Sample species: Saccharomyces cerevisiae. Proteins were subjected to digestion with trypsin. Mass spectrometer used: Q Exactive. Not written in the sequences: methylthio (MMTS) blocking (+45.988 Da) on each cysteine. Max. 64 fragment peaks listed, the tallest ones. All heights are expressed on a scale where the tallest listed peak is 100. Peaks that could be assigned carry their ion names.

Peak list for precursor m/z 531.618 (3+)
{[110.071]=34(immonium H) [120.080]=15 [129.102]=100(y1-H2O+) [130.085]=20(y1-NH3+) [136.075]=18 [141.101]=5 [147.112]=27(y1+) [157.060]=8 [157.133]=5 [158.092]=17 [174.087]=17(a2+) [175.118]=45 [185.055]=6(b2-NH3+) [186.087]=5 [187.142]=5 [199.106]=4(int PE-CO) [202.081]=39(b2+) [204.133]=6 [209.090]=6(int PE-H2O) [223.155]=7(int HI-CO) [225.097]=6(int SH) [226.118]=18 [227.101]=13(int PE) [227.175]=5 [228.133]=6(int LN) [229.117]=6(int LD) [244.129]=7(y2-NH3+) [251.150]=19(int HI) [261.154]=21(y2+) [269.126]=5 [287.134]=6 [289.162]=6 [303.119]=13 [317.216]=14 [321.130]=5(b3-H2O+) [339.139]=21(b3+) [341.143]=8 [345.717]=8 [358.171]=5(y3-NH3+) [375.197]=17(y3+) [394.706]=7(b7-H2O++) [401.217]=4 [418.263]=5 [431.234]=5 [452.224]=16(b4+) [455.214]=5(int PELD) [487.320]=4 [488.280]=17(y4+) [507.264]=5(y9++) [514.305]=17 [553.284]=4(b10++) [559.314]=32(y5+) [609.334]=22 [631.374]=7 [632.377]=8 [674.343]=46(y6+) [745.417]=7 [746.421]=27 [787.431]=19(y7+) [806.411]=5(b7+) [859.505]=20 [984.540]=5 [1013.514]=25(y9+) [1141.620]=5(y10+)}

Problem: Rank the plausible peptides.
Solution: NSHIKPELDALNNK, 99%

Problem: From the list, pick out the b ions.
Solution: b2, b3, b4, b7 and b10.

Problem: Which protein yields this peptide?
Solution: Mitochondrial inner membrane protein OXA1 (OXA1, P39952), residues 157 to 170.

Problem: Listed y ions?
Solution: y1, y2, y3, y4, y5, y6, y7, y9 and y10.